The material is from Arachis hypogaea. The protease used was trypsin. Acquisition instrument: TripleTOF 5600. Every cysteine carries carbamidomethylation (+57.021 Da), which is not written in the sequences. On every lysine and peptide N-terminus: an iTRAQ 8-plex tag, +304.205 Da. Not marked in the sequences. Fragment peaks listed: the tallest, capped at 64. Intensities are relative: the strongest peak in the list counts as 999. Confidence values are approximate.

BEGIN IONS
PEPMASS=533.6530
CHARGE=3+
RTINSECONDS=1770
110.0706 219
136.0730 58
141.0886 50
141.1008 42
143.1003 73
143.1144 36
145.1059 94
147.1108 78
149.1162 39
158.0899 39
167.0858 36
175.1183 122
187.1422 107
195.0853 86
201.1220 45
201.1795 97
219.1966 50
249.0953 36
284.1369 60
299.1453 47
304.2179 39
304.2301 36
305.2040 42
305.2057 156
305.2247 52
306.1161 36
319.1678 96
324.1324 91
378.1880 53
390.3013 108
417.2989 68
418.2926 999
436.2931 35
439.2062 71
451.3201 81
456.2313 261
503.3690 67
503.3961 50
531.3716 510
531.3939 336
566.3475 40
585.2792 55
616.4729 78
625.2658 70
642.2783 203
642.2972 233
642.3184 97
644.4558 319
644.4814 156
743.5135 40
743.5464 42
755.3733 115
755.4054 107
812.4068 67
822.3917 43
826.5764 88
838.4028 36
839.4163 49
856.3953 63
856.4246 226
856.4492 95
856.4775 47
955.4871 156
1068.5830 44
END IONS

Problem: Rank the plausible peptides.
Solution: LLLVTLGEHGSR [0.99]

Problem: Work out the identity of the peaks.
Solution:
m/z 110.0706: H immonium
m/z 158.0899: y1-NH3
m/z 175.1183: y1
m/z 195.0853: int(HG)
m/z 201.1220: int(VT)
m/z 284.1369: y5-H2O(2+)
m/z 319.1678: y3
m/z 378.1880: y7(2+)
m/z 390.3013: a1
m/z 418.2926: b1
m/z 439.2062: y4-NH3
m/z 456.2313: y4
m/z 531.3716: b2
m/z 585.2792: y5
m/z 616.4729: a3
m/z 625.2658: y6-NH3
m/z 642.2972: y6
m/z 644.4558: b3
m/z 743.5464: b4
m/z 755.3733: y7
m/z 826.5764: b5-H2O
m/z 838.4028: y8-H2O
m/z 839.4163: y8-NH3
m/z 856.4246: y8
m/z 955.4871: y9
m/z 1068.5830: y10

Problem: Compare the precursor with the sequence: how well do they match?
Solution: The calculated m/z is 533.6559, so the error is -5.4 ppm.

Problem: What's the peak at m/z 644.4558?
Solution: The identity of the m/z 644.4558 peak is b3: the first 3 residues (LLL), charge 1+.

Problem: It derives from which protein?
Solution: fructokinase (Ahy_B08g094306, A0A444Y8R8), residues 234 to 245; the same sequence is also encoded elsewhere (other genes: 2).

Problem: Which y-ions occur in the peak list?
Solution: y1, y3, y4, y5, y6, y7, y8, y9 and y10.